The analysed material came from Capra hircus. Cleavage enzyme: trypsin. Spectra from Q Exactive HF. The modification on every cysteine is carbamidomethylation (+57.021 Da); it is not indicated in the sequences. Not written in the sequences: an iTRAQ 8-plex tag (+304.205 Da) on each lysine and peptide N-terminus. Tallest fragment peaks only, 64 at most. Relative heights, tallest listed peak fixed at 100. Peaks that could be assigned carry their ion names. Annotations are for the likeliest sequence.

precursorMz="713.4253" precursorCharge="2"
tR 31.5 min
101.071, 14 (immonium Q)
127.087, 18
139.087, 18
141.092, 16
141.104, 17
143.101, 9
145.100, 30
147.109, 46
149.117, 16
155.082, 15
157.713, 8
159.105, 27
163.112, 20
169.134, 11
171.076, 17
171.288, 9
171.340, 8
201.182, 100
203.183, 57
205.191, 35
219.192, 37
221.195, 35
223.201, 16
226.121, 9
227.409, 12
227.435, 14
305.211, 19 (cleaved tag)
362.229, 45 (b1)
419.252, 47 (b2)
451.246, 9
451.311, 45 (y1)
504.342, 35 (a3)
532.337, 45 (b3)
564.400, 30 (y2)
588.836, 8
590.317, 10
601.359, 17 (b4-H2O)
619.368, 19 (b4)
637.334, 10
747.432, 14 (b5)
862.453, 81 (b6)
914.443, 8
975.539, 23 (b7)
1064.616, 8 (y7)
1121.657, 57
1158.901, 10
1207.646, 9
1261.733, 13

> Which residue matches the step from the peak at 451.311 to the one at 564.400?
A difference of 113.089 is observed; it matches leucine or isoleucine (L/I), residue mass 113.084.

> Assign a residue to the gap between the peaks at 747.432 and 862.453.
Taking the difference yields 115.021, in agreement with aspartate (D), residue mass 115.027.

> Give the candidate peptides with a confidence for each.
GGLSQDLK (almost certain)

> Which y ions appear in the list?
y1, y2 and y7.

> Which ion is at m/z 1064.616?
The annotation at m/z 1064.616 is y7, which stands for the last 7 residues (GLSQDLK), charge 1+.

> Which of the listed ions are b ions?
b1, b2, b3, b4, b5, b6 and b7.